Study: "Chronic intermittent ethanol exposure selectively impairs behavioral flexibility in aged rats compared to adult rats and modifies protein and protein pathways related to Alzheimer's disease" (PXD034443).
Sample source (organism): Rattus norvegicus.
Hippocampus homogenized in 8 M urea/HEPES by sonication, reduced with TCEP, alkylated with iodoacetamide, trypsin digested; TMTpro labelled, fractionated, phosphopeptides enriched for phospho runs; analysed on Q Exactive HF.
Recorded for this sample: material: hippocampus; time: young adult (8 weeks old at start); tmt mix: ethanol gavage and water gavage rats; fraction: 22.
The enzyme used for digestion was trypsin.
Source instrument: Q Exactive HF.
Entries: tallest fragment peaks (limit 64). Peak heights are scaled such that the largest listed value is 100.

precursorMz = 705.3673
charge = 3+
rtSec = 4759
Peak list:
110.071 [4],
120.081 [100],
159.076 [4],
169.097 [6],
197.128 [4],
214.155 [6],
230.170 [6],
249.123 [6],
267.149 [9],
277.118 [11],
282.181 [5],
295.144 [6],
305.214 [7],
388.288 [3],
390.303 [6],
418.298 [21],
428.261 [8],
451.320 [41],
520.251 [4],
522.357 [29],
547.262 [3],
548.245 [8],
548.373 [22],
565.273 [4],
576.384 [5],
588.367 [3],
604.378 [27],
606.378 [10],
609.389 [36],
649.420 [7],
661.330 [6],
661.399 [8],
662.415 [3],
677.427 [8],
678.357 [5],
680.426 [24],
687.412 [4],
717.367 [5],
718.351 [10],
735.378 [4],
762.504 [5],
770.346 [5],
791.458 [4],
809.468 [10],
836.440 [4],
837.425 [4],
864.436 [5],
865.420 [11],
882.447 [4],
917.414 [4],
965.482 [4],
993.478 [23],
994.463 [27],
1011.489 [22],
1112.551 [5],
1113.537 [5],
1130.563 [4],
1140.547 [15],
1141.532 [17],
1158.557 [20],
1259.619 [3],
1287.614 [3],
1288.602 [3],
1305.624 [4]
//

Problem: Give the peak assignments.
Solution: y1 +K(tmtpro) (451.320) | y2 +A (522.357) | y3 +S (609.389) | y4 +A (680.426) | y5 +E (809.468) | b5 (565.273) | b6 +L (678.357) | b7 +G (735.378) | b8 +F (882.447) | b9 +E (1011.489) | b10 +F (1158.557) | b11 +F (1305.624) | y4-H2O (662.415) | y5-H2O (791.458) | b5-H2O (547.262) | b5-NH3 (548.245) | b6-NH3 (661.330) | b7-H2O (717.367) | b7-NH3 (718.351) | b8-H2O (864.436) | b8-NH3 (865.420) | b9-H2O (993.478) | b9-NH3 (994.463) | b10-H2O (1140.547) | b10-NH3 (1141.532) | b11-H2O (1287.614) | b11-NH3 (1288.602) | a2 (214.155) | a10 (1130.563) | internal AS (159.076) | internal FE-CO (249.123) | internal FF-CO (267.149) | internal FE (277.118) | internal FF (295.144) | Imm-H (110.071) | Imm-F (120.081) | whole tag (305.214)

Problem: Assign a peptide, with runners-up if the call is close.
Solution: QLADHLGFEFFEASAK(tmtpro)
Assignment confidence: high

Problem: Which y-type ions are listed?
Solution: y1, y2, y3, y4 and y5.

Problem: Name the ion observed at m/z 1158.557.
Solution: What appears at m/z 1158.557 is b10, namely the first 10 residues (QLADHLGFEF), charge 1+.